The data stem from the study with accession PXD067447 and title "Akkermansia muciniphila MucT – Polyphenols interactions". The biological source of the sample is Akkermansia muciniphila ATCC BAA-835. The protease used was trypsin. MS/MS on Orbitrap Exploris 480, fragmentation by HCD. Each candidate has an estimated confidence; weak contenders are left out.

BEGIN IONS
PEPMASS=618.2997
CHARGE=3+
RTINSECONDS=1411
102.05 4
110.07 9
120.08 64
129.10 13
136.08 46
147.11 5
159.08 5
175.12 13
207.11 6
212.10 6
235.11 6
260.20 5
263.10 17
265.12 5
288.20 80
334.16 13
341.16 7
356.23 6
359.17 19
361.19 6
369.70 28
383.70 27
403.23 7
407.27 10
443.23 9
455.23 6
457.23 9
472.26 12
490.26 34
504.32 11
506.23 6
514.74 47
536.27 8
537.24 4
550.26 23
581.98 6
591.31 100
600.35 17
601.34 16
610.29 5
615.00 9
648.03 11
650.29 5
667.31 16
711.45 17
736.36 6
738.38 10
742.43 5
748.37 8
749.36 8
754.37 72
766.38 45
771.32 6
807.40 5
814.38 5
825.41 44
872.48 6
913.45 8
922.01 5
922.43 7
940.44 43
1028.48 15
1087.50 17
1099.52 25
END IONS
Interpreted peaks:
- 175.12: y1 +R
- 288.20: y2 +I
- 403.23: y3 +D
- 490.26: y4 +S
- 591.31: y5 +T
- 754.37: y6 +Y
- 825.41: y7 +A
- 940.44: y8 +D
- 1087.50: y9 +F
- 610.29: b5
- 667.31: b6 +G
- 334.16: b6++
- 766.38: b7 +V
- 383.70: b7++
- 913.45: b8 +F
- 457.23: b8++
- 1028.48: b9 +D
- 514.74: b9++
- 1099.52: b10 +A
- 550.26: b10++
- 472.26: y4-H2O
- 736.36: y6-H2O
- 807.40: y7-H2O
- 922.43: y8-H2O
- 650.29: b6-NH3
- 748.37: b7-H2O
- 749.36: b7-NH3
- 506.23: b9-NH3++
- 738.38: a7
- 207.11: int(AY-CO)
- 235.11: int(AY)
- 263.10: int(FD)
- 265.12: int(YT)
- 102.05: Imm-E
- 110.07: Imm-H
- 120.08: Imm-F
- 136.08: Imm-Y
Possible identities:
* KTHNEGVFDAYTSDIR (prob. 0.99)
Share of listed intensity explained: 78%
Backbone bonds with an ion: 11 of 15
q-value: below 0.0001
From protein: Formate acetyltransferase (Amuc_1543, B2ULH7)
Location: 149-164
Precursor neutral mass: 1851.877 Da
Residues whose order the peaks leave open: K1-E5